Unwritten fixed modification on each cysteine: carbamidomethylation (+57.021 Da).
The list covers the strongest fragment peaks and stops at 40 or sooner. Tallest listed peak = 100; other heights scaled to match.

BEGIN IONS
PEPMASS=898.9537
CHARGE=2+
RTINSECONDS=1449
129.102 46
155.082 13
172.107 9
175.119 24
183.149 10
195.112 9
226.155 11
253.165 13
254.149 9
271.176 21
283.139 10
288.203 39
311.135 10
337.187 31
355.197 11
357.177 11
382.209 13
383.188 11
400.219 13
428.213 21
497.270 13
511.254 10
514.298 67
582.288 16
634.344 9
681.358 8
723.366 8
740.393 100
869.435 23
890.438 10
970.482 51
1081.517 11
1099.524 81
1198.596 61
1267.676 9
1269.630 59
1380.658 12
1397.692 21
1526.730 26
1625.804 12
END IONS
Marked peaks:
- 175.119: y1+
- 288.203: y2+
- 514.298: y4+
- 740.393: y6+
- 869.435: y7+
- 970.482: y8+
- 1099.524: y9+
- 1198.596: y10+
- 1269.630: y11+
- 1397.692: y12+
- 1526.730: y13+
- 1625.804: y14+
- 172.107: b1+
- 271.176: b2+
- 400.219: b3+
- 1380.658: b12+
- 497.270: y4-NH3+
- 723.366: y6-NH3+
- 1081.517: y9-H2O+
- 253.165: b2-H2O+
- 254.149: b2-NH3+
- 382.209: b3-H2O+
- 383.188: b3-NH3+
- 511.254: b4-NH3+
- 582.288: b5-NH3+
- 681.358: b6-NH3+
- 890.438: prec-NH3++
- 357.177: VEQ internal
- 428.213: VEQA internal
Assignment: [Carbamyl]-KVEQAVETEPEPELR
How sure: 99%
Elemental formula: C76H125N21O29 | Theoretical neutral mass: 1795.8952 Da | Precursor error: -1.3 ppm | Protein's organism: Homo sapiens | Precursor neutral mass: 1795.893 Da | Order not shown by the fragments: P10-E11

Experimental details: The sample derives from Homo sapiens. Recorded for this sample: material: lung tissue; clinical group: adjacent non-tumor lung; method: label-free LC-MS/MS, Q Exactive, basic reversed-phase fractionation; fraction: bRPLC fraction 08. Which fragmentation method? HCD.